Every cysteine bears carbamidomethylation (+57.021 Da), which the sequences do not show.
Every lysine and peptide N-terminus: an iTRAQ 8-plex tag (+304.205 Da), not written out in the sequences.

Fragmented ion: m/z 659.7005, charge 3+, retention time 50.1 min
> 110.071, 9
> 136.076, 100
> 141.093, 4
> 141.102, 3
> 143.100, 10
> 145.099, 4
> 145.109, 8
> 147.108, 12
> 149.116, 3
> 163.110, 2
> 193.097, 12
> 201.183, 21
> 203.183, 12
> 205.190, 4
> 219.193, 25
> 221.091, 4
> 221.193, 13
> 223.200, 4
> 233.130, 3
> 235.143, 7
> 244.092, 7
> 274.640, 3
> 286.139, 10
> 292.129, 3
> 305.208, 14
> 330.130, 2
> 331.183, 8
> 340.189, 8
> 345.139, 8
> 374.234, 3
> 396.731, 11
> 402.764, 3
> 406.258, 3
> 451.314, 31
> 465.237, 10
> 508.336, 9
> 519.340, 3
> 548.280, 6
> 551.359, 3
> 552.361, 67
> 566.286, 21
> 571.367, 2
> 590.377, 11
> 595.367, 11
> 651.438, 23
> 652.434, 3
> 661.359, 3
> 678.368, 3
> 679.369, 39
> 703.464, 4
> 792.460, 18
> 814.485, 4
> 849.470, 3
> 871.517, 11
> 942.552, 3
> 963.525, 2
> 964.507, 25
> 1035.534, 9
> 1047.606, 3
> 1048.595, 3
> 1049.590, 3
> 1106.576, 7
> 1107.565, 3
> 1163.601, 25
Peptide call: CTLIGDAAGYVTK (confidence 0.99)
Error: -3.3 ppm; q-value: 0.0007; Precursor neutral mass: 1976.080 Da
Identified fragments: imm(Y) 136.076, internal GY-28 193.097, internal GY 221.091, internal GDA 244.092, internal IGD 286.139, internal AGY 292.129, intact tag 305.208, y1 451.314, b1 465.237, b2-18 548.280, y2 552.361, b2 566.286, y3 651.438, b3-18 661.359, b3 679.369, b4 792.460, y4 814.485, b5 849.470, y5 871.517, y6 942.552, b6 964.507, b7 1035.534, b8 1106.576, b9 1163.601

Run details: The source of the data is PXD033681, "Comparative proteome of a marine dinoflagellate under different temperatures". Organism: Prorocentrum donghaiense. Experimental condition: material: cells; medium: K medium in filtered seawater (30 psu); itraq mix: 19, 22, 25 and 28 °C, two biological replicates each. The proteins had been digested by trypsin. Peptides were fragmented with HCD and the spectra were recorded on Q Exactive.